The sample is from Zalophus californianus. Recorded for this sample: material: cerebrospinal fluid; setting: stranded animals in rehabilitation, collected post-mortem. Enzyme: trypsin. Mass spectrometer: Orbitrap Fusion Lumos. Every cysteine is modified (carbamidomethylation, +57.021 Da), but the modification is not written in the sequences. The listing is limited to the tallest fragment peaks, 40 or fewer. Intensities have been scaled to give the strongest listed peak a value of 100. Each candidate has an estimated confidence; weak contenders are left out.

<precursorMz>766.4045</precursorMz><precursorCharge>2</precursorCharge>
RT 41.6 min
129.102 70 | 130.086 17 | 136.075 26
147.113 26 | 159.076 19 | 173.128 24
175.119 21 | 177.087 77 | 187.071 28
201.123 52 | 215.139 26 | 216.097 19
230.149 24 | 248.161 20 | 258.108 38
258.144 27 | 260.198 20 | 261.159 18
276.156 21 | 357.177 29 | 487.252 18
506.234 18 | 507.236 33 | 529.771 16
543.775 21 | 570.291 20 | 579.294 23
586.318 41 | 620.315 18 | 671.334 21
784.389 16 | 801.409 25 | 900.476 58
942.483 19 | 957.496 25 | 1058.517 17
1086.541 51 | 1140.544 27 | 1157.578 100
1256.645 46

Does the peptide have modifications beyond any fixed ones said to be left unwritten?
No, none.

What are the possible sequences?
TKEQVTNVGEAVVTG
ID confidence: firm, 99%

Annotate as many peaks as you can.
1157.58,b11
177.09,y2
900.48,b8
201.12,internal-VT
1086.54,b10
1256.65,b12
586.32,b5
258.11,internal-EQ
357.18,internal-EQV
187.07,internal-GE
1140.54,b11-NH3
258.14,y3-H2O
957.50,b9
801.41,b7
173.13,internal-VT-CO
230.15,b2
579.29,b11++
276.16,y3
543.78,b10++
570.29,b11-H2O++
159.08,y2-H2O
216.10,internal-TN
487.25,b4
620.32,b12-NH3++
784.39,b7-NH3

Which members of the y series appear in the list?
y2 and y3.

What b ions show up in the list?
b2, b4, b5, b7, b8, b9, b10, b11 and b12.